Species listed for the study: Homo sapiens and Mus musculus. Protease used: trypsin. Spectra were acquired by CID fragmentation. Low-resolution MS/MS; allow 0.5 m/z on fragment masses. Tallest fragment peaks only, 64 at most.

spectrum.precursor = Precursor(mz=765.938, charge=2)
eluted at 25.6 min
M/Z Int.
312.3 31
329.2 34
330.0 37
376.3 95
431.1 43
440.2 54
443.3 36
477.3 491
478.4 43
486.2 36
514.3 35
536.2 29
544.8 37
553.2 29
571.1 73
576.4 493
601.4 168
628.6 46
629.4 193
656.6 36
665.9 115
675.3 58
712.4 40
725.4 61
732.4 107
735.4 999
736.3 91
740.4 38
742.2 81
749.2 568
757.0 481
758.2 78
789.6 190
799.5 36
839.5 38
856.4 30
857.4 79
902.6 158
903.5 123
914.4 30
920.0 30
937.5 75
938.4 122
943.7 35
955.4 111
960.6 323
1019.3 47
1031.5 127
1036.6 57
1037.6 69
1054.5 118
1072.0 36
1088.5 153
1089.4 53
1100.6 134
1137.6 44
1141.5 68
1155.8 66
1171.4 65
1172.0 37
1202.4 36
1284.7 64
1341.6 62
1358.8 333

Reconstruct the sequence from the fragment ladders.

The uncharged mass of the precursor at m/z 765.938 (2+) is 1529.861 Da.

With water plus a proton (19.018) as the starting point, the y ladder from the C-terminus reads:
y1 376.3: +357.3 = K(+229.16)
y2 477.3: +101.0 = T
y3 576.4: +99.1 = V
y4 675.3: +98.9 = V
y5 732.4: +57.1 = G
y6 789.6: +57.2 = G
y8 960.6: +171.0 = tentatively G + N, order unknown
y9 1031.5: +70.9 = A
y10 1088.5: +57.0 = G
From the final y ion to the full peptide (MH+): 442.4 = residues not identified by this step

In the b series, reading runs from the N-terminus and begins at a proton (1.007):
b(n) 330.0: +329.0 = residues not identified by this step
b(n) 443.3: +113.3 = L/I
b(n) 571.1: +127.8 = tentatively Q, or A + G, order unknown
b(n) 742.2: +171.1 = tentatively G + N, order unknown
b(n) 799.5: +57.3 = G
b(n) 856.4: +56.9 = G
b(n) 955.4: +99.0 = V
b(n) 1054.5: +99.1 = V
b(n) 1155.8: +101.3 = T
Taking water and the last b ion from MH+ leaves 357.1 = K(+229.16)

Putting the steps together: (329.0 Da)LGA(171.1 Da)GGVVTK(tmt). This is not a full sequence. Any L could be I.

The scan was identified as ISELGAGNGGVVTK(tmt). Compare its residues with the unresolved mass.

- ISE: calculated 329.159, observed 329.0
- GN: calculated 171.064, observed 171.1
Peptide mass: 1529.862 Da (calculated).

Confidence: 0.99
Annotation: y_1 376.3; y_2 477.3; y_3 576.4; y_4 675.3; y_5 732.4; y_6 789.6; y_8 960.6; y_9 1031.5; y_10 1088.5; y_10 2+ 544.8; y_11 2+ 601.4; y_12 2+ 665.9; b_3 330.0; b_4 443.3; b_6 571.1; b_8 742.2; b_9 799.5; b_10 856.4; b_11 955.4; b_12 1054.5; b_13 1155.8; b_3-H2O 312.3; b_6-H2O 553.2; b_8-NH3 725.4; b_10-NH3 839.5; b_11-H2O 937.5; b_11-NH3 938.4; b_12-H2O 1036.6; b_12-NH3 1037.6; b_13-H2O 1137.6; precursor-H2O 2+ 757.0; y_2 M+1 478.4; y_10 M+1 1089.4